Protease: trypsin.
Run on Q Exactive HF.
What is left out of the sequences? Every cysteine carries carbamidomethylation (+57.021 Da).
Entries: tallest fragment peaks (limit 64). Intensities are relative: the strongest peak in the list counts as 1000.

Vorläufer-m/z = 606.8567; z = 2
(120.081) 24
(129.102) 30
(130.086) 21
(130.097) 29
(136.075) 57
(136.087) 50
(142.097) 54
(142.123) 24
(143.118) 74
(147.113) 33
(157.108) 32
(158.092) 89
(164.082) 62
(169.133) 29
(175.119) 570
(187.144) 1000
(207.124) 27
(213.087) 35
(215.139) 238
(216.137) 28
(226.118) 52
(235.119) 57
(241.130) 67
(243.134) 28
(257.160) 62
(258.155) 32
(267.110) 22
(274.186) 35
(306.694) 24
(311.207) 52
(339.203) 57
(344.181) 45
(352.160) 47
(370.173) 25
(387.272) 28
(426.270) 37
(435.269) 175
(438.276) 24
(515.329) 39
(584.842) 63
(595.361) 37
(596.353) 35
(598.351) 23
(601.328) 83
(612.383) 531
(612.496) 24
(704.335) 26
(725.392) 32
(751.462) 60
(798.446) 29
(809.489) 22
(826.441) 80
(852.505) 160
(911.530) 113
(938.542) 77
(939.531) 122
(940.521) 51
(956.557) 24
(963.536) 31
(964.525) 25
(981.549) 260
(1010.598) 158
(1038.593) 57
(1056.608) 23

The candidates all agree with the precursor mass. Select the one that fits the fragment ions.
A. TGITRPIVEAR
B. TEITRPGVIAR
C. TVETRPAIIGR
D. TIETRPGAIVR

D: TIETRPGAIVR. The b and y ions that match come to 2 for A, 8 for B, 2 for C and 13 for D.

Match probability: 99%
Annotated peaks: 157.108 = y1-H2O, 158.092 = y1-NH3, 175.119 = y1, 187.144 = a2, 215.139 = b2, 226.118 = internal PGA, 243.134 = internal IE, 257.160 = y2-NH3, 258.155 = internal TR, 274.186 = y2, 306.694 = y6^2+, 339.203 = internal PGAI, 344.181 = b3, 387.272 = y3, 435.269 = y8^2+, 515.329 = y5, 595.361 = y6-NH3, 601.328 = b5, 612.383 = y6, 751.462 = y7-NH3, 798.446 = a8, 826.441 = b8, 852.505 = y8-NH3, 911.530 = a9, 939.531 = b9, 981.549 = y9-NH3, 1010.598 = a10, 1038.593 = b10